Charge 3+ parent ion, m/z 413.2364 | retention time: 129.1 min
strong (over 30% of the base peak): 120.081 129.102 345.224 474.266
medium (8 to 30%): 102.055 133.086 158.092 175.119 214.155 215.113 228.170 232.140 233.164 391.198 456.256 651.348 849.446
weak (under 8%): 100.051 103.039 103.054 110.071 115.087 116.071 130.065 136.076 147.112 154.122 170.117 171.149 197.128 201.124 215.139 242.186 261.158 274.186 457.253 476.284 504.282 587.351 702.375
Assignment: FLKFDIEIGR [90%] or FLKFDIELGR [10%]
Leucine and isoleucine cannot be told apart here.
Molecular formula: C59H92N14O15
Precursor mass error: +0.6 ppm
Explained intensity: 67%
Backbone bonds with an ion: 8 of 9
Measured neutral mass: 1236.687 Da
Residues whose order the peaks leave open: F1-L2
Assigned peaks (first sequence):
102.055  imm. E
120.081  imm. F
158.092  y1-NH3
175.119  y1
215.113  y2-NH3
232.140  y2
233.164  a2
242.186  internal LK
261.158  b2
345.224  y3
391.198  internal KFD
456.256  y4-H2O
474.266  y4
504.282  internal LKFD
587.351  y5
651.348  b5
702.375  y6
849.446  y7

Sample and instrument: The sample is from Homo sapiens. Sample details: material: peripheral blood mononuclear cells; treatment: inflammatory stimulation; extract: cytoplasmic protein fraction; method: Q Exactive, shotgun LC-MS/MS. Protein digestion was performed with trypsin. The fragments were produced by HCD.